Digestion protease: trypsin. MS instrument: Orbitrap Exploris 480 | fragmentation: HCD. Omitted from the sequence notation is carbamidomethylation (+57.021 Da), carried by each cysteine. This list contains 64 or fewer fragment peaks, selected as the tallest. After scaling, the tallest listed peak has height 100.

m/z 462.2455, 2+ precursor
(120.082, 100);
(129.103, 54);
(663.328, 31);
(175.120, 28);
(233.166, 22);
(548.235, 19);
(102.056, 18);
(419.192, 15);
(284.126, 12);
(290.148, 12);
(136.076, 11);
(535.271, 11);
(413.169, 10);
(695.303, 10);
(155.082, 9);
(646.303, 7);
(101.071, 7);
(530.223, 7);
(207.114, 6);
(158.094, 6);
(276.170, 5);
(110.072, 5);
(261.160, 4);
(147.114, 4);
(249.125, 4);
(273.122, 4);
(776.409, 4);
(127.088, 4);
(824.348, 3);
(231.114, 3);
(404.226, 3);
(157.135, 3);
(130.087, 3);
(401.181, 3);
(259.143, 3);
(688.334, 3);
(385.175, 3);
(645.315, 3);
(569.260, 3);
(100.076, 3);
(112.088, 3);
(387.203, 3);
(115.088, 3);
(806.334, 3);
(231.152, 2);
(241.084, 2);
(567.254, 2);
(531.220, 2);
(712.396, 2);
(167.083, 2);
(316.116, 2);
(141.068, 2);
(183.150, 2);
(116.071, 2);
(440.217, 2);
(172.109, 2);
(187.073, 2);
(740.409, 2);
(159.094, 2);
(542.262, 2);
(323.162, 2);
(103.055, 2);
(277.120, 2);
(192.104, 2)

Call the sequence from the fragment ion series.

Precursor at m/z 462.2455 and 2+, hence neutral mass 922.476 Da.

y ions: C-terminus first, starting mass water plus a proton (19.018):
y1 175.120: +156.102 = R
y2 276.170: +101.050 = T
y3 404.226: +128.056 = Q
y4 535.271: +131.045 = M
y5 663.328: +128.057 = Q
y6 776.409: +113.081 = L/I
Last y ion to MH+: 147.07 = F

The matching peptide is FIQMQTR; 922.469 Da is its calculated mass. Note that the steps do not separate L from I.

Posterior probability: 99%
Fragment matches: 101.07 = Q immonium, 112.09 = R-NH3 immonium, 120.08 = F immonium, 158.09 = y1-NH3, 175.12 = y1, 233.17 = a2, 259.14 = y2-NH3, 261.16 = b2, 276.17 = y2, 323.16 = y5-H2O++, 387.20 = y3-NH3, 404.23 = y3, 535.27 = y4, 645.32 = y5-H2O, 646.30 = y5-NH3, 663.33 = y5, 776.41 = y6
Probably co-isolated: FKPGEEFEEDR (3+, m/z 461.55): 290.15 = y2, 419.19 = y3, 548.24 = y4, 688.33 = b6, 695.30 = y5, 824.35 = y6